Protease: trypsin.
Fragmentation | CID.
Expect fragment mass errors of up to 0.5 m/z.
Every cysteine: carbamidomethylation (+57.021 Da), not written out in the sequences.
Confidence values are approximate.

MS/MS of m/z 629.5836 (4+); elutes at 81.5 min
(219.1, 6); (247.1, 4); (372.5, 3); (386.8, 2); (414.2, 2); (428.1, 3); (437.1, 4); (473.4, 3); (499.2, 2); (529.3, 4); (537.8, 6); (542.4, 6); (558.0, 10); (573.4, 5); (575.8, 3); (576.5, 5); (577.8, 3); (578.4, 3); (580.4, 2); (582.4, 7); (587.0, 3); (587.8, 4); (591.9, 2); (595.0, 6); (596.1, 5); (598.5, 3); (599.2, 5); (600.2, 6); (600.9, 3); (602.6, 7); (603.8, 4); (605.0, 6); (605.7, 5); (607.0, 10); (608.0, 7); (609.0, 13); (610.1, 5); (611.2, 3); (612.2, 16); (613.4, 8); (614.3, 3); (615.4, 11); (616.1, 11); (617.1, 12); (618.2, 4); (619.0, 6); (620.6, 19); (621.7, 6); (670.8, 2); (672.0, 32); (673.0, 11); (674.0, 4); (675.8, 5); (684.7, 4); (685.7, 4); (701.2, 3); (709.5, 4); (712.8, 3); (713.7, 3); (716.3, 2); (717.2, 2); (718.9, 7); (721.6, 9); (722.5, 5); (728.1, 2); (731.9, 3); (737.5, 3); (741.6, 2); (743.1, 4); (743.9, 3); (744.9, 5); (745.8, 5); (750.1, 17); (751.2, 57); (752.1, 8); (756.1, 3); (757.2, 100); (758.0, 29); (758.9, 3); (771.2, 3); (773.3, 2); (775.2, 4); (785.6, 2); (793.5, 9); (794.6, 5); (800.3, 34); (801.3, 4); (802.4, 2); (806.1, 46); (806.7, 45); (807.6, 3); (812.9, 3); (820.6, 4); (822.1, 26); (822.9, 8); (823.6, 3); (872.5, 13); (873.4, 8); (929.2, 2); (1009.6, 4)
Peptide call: VFN(deam)HCLTGSGVIDWLVSNKLVR
Probability: 95%
Molecular formula: C113H179N31O32S
Precursor error: -0.0 ppm
Intensity explained: 33%
Cleavages seen: 11 of 21
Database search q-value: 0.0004
Observed mass: 2514.305 Da
Fragment annotation: b2 at 247.1, b4 at 499.2, y9^2+ at 558.0, y10^2+ at 615.4, y11^2+ at 672.0, y12^2+ at 721.6, y13^2+ at 750.1, y20^3+ at 757.2, y14^2+ at 793.5, y21^3+ at 806.1, y15^2+ at 822.1, y16^2+ at 872.5